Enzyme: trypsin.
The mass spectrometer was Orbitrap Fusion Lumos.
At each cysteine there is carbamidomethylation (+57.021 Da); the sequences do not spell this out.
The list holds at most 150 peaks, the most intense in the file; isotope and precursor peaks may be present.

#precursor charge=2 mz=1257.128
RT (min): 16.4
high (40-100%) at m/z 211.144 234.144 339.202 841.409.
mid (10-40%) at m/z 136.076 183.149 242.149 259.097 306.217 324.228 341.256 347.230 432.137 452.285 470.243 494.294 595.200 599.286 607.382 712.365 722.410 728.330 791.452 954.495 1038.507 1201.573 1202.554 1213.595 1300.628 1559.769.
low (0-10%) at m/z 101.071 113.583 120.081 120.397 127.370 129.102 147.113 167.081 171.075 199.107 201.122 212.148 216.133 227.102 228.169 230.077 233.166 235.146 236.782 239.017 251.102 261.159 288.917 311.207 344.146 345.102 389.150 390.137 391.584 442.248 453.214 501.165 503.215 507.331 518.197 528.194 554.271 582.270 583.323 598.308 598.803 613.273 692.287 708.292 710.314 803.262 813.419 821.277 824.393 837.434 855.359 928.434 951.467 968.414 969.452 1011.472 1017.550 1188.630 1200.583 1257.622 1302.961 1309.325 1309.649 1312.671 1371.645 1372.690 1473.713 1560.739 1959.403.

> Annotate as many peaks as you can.
339.20 [int PLQ] | 841.41 [b7] | 234.14 [y2] | 211.14 [b2] | 728.33 [int PLQMEE] | 183.15 [a2] | 452.29 [b4] | 599.29 [int PLQME] | 494.29 [y4] | 1201.57 [y10] | 1038.51 [y9] | 347.23 [y3] | 954.50 [b8] | 607.38 [y5] | 1300.63 [y11] | 470.24 [int PLQM] | 712.37 [b6] | 432.14 [int SNDD] | 324.23 [b3] | 1213.60 [b11] | 136.08 [imm Y] | 1559.77 [y14] | 242.15 [int LQ] | 306.22 [b3-18] | 722.41 [y6] | 837.43 [y7] | 129.10 [y1-18] | 120.08 [imm F] | 583.32 [b5] | 824.39 [b7-17] | 813.42 [a7] | 344.15 [int DDL] | 101.07 [imm Q] | 216.13 [y2-18] | 147.11 [y1] | 201.12 [int LS] | 951.47 [y8] | 389.15 [int QME] | 261.16 [int LF] | 1200.58 [y21^2] | 503.22 [int MEEL] | 235.15 [y2 13C] | 233.17 [int LF-28] | 1312.67 [b12] | 345.10 [int NDD] | 251.10 [int YS] | 212.15 [b2 13C] | 230.08 [int ND]

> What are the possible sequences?
#1 IPLQMEELSTAVYSNDDLFISK | high, 99%